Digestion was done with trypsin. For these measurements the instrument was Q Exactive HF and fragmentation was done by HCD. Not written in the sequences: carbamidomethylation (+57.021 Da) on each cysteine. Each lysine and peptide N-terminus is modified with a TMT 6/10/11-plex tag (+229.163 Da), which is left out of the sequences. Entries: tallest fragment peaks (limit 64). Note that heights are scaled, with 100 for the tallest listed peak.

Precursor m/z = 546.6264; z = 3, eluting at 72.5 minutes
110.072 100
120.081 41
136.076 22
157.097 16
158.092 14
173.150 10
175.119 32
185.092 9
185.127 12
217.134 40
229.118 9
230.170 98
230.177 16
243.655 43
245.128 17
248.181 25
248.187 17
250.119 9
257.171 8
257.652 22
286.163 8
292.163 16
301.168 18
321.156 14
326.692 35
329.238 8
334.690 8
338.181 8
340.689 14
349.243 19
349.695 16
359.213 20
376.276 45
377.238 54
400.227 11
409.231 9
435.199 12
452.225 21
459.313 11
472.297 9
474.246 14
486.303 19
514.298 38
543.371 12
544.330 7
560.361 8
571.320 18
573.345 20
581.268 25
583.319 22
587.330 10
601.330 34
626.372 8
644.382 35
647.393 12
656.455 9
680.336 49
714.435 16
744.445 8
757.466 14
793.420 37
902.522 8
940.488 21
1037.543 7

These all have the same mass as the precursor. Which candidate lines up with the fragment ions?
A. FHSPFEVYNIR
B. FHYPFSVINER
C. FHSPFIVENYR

Option C.

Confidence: 99%
Peak assignments:
110.072 → imm. H
120.081 → imm. F
136.076 → imm. Y
157.097 → int SP-CO
158.092 → y1-NH3
175.119 → y1
185.092 → int SP
217.134 → int PF-CO
229.118 → int VE
230.170 → whole tag
245.128 → int PF
257.652 → b2++
292.163 → b3-H2O++
301.168 → b3++
321.156 → y2-NH3
338.181 → y2
340.689 → b4-H2O++
349.243 → a1
349.695 → b4++
377.238 → b1
435.199 → y3-NH3
452.225 → y3
486.303 → a2
514.298 → b2
581.268 → y4
583.319 → b3-H2O
601.330 → b3
680.336 → y5
793.420 → y6
940.488 → y7
1037.543 → y8